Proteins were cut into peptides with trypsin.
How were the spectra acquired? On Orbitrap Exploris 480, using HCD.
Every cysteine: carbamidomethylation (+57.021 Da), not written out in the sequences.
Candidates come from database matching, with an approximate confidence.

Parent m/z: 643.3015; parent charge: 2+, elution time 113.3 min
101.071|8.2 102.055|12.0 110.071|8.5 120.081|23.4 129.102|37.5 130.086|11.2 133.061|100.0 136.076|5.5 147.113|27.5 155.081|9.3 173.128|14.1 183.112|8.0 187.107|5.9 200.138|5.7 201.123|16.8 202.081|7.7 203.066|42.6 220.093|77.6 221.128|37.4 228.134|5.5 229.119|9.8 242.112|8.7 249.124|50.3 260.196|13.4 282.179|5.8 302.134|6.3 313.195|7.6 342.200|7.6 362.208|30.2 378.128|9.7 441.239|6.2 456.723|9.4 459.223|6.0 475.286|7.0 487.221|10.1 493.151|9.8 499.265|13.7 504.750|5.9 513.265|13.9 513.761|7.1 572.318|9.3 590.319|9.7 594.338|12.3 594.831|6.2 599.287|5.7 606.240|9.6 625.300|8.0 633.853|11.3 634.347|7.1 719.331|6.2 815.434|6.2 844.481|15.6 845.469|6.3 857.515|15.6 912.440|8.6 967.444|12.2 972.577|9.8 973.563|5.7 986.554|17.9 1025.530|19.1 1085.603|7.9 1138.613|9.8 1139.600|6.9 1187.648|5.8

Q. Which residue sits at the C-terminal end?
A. Asparagine, N.

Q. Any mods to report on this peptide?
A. The answer is no.

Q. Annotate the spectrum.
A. 133.061 = y1 +N | 220.093 = y2 +S | 249.124 = b2 +TF | 362.208 = b3 +I | 590.319 = b5 +LD | 967.444 = b8 +FDD | 202.081 = y2-H2O | 203.066 = y2-NH3 | 302.134 = y3-NH3 | 221.128 = a2 | 187.107 = VS internal | 201.123 = LD-CO internal | 229.119 = LD internal | 342.200 = ILD internal | 378.128 = DFD internal | 120.081 = imm(F)

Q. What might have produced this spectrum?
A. TFILDFDDVSN
Probability correct: 0.99

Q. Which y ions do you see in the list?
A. y1 and y2.